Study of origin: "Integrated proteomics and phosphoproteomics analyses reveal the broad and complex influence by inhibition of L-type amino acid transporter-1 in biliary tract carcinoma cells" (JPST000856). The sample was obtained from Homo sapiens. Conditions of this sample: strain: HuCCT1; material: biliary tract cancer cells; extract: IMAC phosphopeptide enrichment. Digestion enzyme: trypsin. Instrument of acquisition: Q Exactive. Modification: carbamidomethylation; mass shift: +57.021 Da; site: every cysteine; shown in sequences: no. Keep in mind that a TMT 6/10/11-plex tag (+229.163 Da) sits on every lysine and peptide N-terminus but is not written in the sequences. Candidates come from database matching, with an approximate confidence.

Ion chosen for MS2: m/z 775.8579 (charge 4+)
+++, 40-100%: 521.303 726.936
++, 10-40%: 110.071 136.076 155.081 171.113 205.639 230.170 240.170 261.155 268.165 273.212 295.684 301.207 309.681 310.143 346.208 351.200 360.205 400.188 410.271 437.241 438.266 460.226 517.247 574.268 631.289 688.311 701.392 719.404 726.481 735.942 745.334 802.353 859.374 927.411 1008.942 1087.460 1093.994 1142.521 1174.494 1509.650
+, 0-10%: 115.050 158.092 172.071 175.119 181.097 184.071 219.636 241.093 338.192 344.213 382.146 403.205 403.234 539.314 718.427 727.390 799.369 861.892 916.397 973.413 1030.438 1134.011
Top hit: AHT(ph)PTPGIYMGRPTHSGGGGGGGGGGGGGGGGR
How sure: fair, 70%
Next best: AHTPT(ph)PGIYMGRPTHSGGGGGGGGGGGGGGGGR (speculative, 25%)
Source protein: Transformer-2 protein homolog alpha (TRA2A, Q13595); Protein positions: 200-232; Neutral mass: 3099.402 Da
Fragment annotation (first sequence): 175.119 y1, 403.205 y5, 460.226 y6, 517.247 y7, 574.268 y8, 631.289 y9, 688.311 y10, 745.334 y11, 802.353 y12, 859.374 y13, 916.397 y14, 973.413 y15, 1030.438 y16, 1087.460 y17, 1174.494 y18, 1509.650 y21, 861.892 y23++, 927.411 y24++, 1008.942 y25++, 1093.994 y27++, 1142.521 y28++, 301.207 b1, 438.266 b2, 219.636 b2++, 310.143 b3++, 158.092 y1-NH3, 1134.011 y28-NH3++, 521.303 b3-H3PO4, 261.155 b3-H3PO4++, 309.681 b4-H3PO4++, 719.404 b5-H3PO4, 799.369 b5-H2O, 360.205 b5-H3PO4++, 400.188 b5-H2O++, 437.241 b7-H3PO4++, 273.212 a1, 410.271 a2, 115.050 int(GG), 155.081 int(PG), 171.113 int(GI), 172.071 int(GGG), 268.165 int(PGI), 110.071 imm. H, 136.076 imm. Y, 230.170 intact tag